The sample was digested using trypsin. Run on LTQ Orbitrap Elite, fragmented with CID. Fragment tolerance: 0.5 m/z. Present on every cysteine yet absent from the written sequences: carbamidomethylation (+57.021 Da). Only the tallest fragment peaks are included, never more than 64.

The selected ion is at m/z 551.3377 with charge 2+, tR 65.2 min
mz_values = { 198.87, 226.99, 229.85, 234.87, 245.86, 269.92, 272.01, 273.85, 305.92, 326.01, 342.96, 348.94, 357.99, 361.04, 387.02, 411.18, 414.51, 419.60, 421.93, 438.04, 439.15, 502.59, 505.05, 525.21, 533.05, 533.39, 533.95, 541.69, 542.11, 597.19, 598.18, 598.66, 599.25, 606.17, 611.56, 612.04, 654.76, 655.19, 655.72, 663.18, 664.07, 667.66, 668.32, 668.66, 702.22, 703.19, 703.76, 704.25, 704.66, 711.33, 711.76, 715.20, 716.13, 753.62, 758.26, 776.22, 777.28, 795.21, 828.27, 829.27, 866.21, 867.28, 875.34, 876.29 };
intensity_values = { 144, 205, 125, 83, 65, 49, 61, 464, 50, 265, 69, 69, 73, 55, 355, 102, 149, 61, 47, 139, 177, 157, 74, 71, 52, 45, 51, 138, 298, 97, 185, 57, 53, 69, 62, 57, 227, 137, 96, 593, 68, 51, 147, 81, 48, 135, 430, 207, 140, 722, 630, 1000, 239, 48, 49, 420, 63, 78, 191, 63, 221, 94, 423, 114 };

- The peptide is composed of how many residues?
  11 amino acid residues.

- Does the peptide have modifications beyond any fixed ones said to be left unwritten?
  The answer is no.

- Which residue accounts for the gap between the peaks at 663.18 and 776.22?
  The match is leucine or isoleucine (L/I): gap 113.04, residue mass 113.08.

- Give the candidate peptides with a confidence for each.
  LLVLGTGVMAK, 99%

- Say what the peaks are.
  348.94 y3, 505.05 y5, 606.17 y6, 663.18 y7, 776.22 y8, 875.34 y9, 438.04 y9++, 226.99 b2, 326.01 b3, 439.15 b4, 597.19 b6, 758.26 y8-H2O, 411.18 a4, 542.11 precursor-H2O++, 664.07 y7 isotope, 777.28 y8 isotope, 876.29 y9 isotope